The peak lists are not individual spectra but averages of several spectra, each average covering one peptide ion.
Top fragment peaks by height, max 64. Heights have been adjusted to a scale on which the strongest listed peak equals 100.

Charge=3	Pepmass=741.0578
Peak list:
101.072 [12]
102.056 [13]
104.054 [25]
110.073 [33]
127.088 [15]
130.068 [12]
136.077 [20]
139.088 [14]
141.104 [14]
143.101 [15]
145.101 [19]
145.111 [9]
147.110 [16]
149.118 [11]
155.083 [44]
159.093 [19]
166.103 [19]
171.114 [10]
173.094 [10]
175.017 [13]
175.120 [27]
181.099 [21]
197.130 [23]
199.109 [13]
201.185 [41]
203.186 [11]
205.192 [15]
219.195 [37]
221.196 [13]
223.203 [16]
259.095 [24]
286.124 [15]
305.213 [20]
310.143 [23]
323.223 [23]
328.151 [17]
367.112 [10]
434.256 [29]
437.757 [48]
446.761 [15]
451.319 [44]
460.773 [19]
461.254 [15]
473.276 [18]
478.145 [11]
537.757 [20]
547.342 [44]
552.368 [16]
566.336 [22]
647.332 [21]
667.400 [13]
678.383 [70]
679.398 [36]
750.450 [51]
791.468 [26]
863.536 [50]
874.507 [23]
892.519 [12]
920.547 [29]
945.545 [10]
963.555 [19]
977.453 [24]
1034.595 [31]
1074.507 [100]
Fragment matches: 101.072 is immonium Q, 102.056 is immonium E, 104.054 is immonium M, 159.093 is immonium W, 175.120 is y(1), 305.213 is intact tag, 434.256 is b(1), 461.254 is y(4), 537.757 is y(10)++, 547.342 is b(2), 647.332 is y(5), 678.383 is b(3), 679.398 is b(3) isotope, 791.468 is b(4), 874.507 is b(5)-H2O, 892.519 is b(5), 945.545 is b(6)-H2O, 963.555 is b(6), 977.453 is y(9), 1034.595 is b(7), 1074.507 is y(10)
Proposed peptides:
1. [iTRAQ8plex]-ELMITAALPGSGEWGTQR, very high, 99%
Modifications: an iTRAQ 8-plex tag on the N-terminus; Elemental formula: C90[13C]7H157N26[15N]O30S; Intensity explained: 39%; Cleavages seen: 12 of 17; Source protein: tRNA pseudouridine synthase D (truD, Q57261); Taxon: Escherichia coli

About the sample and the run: Organism(s): Escherichia coli. MS/MS fragmentation: HCD.